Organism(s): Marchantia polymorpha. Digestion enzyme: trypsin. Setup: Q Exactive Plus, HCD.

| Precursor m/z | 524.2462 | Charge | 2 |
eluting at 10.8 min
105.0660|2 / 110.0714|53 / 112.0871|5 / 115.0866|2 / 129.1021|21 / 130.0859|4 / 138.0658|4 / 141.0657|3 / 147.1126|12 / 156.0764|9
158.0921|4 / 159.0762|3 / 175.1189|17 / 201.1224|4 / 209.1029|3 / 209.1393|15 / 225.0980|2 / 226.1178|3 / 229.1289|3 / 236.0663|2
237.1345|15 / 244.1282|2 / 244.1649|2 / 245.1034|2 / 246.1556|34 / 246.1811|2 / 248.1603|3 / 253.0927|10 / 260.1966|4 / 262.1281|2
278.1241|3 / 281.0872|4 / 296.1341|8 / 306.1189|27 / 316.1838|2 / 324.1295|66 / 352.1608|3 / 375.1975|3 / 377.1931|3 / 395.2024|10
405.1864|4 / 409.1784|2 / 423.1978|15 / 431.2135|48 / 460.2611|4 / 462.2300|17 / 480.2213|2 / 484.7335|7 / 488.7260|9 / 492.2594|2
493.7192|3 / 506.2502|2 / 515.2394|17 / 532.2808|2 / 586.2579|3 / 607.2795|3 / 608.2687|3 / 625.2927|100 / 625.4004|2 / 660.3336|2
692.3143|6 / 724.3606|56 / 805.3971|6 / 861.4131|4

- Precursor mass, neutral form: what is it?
  The calculation (m/z − 1.00728) × 2 returns 1046.478 Da.

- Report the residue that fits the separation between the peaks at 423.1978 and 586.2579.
  A residue mass of 163.0633, that of tyrosine (Y), matches the observed gap of 163.0601.

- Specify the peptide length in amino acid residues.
  Its length is 9 residues.

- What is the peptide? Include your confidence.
  1. ADHVYSEAR: near certain

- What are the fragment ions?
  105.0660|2 ? / 110.0714|53 H immonium / 112.0871|5 R-17 immonium / 115.0866|2 ? / 129.1021|21 ? / 130.0859|4 ? / 138.0658|4 ? / 141.0657|3 ? / 147.1126|12 ? / 156.0764|9 ?
158.0921|4 y1-17 / 159.0762|3 a2 / 175.1189|17 y1 / 201.1224|4 ? / 209.1029|3 ? / 209.1393|15 internal HV-28 / 225.0980|2 internal DH-28 / 226.1178|3 ? / 229.1289|3 y2-17 / 236.0663|2 ?
237.1345|15 internal HV / 244.1282|2 ? / 244.1649|2 ? / 245.1034|2 ? / 246.1556|34 y2 / 246.1811|2 ? / 248.1603|3 ? / 253.0927|10 internal DH / 260.1966|4 ? / 262.1281|2 ?
278.1241|3 ? / 281.0872|4 ? / 296.1341|8 a3 / 306.1189|27 b3-18 / 316.1838|2 ? / 324.1295|66 b3 / 352.1608|3 internal DHV / 375.1975|3 y3 / 377.1931|3 ? / 395.2024|10 a4
405.1864|4 b4-18 / 409.1784|2 ? / 423.1978|15 b4 / 431.2135|48 y7^2 / 460.2611|4 ? / 462.2300|17 y4 / 480.2213|2 ? / 484.7335|7 ? / 488.7260|9 y8^2 / 492.2594|2 ?
493.7192|3 ? / 506.2502|2 ? / 515.2394|17 precursor-18^2 / 532.2808|2 ? / 586.2579|3 b5 / 607.2795|3 y5-18 / 608.2687|3 y5-17 / 625.2927|100 y5 / 625.4004|2 ? / 660.3336|2 ?
692.3143|6 ? / 724.3606|56 y6 / 805.3971|6 ? / 861.4131|4 y7

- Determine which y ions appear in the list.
  y1, y2, y3, y4, y5, y6, y7 and y8.

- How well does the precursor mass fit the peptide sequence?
  We calculate m/z 524.2463, so the error is -0.3 ppm.

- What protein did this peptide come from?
  Galactokinase (AXG93_2062s1390, A0A176VDW8), residues 481 to 489 (other genes whose proteins hold it: 1).